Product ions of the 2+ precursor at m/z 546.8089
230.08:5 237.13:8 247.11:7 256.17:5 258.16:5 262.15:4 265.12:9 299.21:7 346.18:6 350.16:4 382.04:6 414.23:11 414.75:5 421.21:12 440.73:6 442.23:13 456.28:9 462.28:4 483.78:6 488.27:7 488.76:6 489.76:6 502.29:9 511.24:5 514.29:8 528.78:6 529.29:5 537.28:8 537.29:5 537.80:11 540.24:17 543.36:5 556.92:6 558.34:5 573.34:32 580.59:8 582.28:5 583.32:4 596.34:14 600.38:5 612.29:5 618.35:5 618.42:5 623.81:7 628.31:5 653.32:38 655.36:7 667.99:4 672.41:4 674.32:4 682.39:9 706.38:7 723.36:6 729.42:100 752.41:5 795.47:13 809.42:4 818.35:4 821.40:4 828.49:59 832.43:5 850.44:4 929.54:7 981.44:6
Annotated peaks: 502.29: y5, 573.34: y6 +A, 672.41: y7 +V, 729.42: y8 +G, 828.49: y9 +V, 414.75: y9 2+, 929.54: y10 +T, 265.12: b2 +YT, 421.21: b4 +VG, 456.28: y10-H2O 2+, 247.11: b2-H2O, 346.18: b3-H2O, 237.13: a2, 537.80: p-H2O 2+
Suggested sequence: YTVGVAGNAIK (secure)
Calculated mass: 1091.5975 Da; Error: +5.2 ppm; Matched intensity: 44%; Backbone bonds with an ion: 6 of 10; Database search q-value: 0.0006; From protein: Lipocalin 2 (LCN2, E1B6Z6); Termini: one end was not made by the enzyme; Residues the ladder does not order: G7-K11

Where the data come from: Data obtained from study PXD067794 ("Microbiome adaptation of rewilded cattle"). The sample analysed here came from Bos taurus. Proteins were subjected to digestion with trypsin. The instrument was timsTOF Pro.